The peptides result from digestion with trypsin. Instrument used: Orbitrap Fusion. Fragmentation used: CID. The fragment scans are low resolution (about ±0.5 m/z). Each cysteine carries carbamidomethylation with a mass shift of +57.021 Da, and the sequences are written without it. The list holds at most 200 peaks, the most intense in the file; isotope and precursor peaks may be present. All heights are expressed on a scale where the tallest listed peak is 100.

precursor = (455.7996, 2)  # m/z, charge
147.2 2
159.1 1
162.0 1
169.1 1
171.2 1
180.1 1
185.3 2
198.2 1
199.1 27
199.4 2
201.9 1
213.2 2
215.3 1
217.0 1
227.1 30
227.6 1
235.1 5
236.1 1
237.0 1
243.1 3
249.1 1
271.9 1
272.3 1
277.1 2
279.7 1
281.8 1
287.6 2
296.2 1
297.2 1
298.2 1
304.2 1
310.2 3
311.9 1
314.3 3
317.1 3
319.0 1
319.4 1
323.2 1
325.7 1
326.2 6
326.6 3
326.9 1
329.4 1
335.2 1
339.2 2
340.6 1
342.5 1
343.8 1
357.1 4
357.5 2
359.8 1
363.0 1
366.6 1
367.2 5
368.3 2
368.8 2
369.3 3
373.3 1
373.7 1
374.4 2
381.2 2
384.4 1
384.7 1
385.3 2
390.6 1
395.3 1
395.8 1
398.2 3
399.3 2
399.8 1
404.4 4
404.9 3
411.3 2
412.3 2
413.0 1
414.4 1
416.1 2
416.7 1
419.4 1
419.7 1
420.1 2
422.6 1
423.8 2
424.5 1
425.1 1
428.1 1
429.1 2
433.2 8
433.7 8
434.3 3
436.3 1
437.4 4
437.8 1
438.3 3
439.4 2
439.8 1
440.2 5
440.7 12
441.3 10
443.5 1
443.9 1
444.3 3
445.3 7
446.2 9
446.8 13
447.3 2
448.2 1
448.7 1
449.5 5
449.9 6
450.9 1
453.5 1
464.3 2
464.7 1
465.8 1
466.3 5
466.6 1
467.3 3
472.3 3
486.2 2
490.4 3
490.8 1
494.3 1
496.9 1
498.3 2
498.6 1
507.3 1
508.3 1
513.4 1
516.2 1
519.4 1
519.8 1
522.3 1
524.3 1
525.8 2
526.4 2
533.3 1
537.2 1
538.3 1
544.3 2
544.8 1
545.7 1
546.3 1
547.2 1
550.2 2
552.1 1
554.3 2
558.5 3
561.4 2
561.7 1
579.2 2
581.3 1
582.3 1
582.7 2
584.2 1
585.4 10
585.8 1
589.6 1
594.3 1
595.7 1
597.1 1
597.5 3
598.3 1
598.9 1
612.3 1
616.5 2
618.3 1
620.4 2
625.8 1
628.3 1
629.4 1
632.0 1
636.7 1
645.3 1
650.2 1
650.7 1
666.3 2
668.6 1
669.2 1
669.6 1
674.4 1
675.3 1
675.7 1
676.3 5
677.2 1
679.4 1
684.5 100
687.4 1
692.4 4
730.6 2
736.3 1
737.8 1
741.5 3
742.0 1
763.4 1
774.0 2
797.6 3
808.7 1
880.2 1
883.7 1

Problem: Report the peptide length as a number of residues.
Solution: 8 residues.

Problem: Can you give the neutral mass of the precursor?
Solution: By the relation M = (m/z − 1.00728) × 2, M is 909.585 Da.

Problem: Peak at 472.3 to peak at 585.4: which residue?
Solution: Difference 113.1, in line with leucine or isoleucine (L/I) (residue mass 113.1).

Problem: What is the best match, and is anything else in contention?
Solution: LIVLDPLK (0.95)

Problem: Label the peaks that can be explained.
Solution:
684.5 → y6
227.1 → b2
199.1 → a2
446.8 → prec-H2O++
585.4 → y5
326.2 → b3
357.1 → y3
243.1 → y2-NH3
472.3 → y4
797.6 → y7

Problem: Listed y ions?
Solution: y3, y4, y5, y6 and y7.

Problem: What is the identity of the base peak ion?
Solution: The ion observed at m/z 684.5 is y6. It represents the last 6 residues (VLDPLK), charge 1+.

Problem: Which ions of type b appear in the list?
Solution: b2 and b3.

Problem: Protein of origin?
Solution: Protein kinase domain-containing protein (AB1Y20_006453, A0AB34IYU2), residues 319 to 326.